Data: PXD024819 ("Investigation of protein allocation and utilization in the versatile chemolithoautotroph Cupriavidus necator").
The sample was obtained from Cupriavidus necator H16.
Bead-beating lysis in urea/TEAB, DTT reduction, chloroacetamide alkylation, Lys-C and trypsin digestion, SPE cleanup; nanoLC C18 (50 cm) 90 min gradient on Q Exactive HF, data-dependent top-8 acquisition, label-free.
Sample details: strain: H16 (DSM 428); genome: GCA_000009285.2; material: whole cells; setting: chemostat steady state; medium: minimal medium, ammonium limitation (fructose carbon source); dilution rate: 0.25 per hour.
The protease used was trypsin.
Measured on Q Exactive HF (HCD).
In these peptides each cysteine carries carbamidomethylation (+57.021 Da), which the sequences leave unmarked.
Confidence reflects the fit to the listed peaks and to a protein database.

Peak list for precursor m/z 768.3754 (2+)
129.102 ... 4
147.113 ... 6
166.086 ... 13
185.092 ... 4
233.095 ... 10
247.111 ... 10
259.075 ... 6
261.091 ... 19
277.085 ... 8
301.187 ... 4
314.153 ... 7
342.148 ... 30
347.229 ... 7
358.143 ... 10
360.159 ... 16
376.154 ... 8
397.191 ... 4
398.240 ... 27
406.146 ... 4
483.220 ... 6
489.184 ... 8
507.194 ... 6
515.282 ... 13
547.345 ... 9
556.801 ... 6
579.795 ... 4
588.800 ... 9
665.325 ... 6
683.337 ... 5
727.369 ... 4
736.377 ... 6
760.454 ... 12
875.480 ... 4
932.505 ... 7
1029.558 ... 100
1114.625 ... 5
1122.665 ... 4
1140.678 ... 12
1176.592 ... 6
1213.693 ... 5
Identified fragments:
y1 147.113
y3 347.229
y5 547.345
y7 760.454
y8 875.480
y9 932.505
y10 1029.558
y10 2+ 515.282
y11 1176.592
y11 2+ 588.800
b2 261.091
b3 360.159
b4 507.194
y1-H2O 129.102
y11-CH4SO 2+ 556.801
y11-H2O 2+ 579.795
b3-H2O 342.148
b4-H2O 489.184
a2 233.095
prec-CH4SO 2+ 736.377
internal VM[+15.9949] 247.111
internal PGDNV 483.220
Top candidate: EMVM[+15.9949]PGDNVSITVK
How sure: very high
Chemical formula: C64H110N16O23S2
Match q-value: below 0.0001
Protein: Elongation factor Tu (tuf1, Q0K5Z9)
Residues: 351-364
Taxon: Cupriavidus necator
Measured neutral mass: 1534.736 Da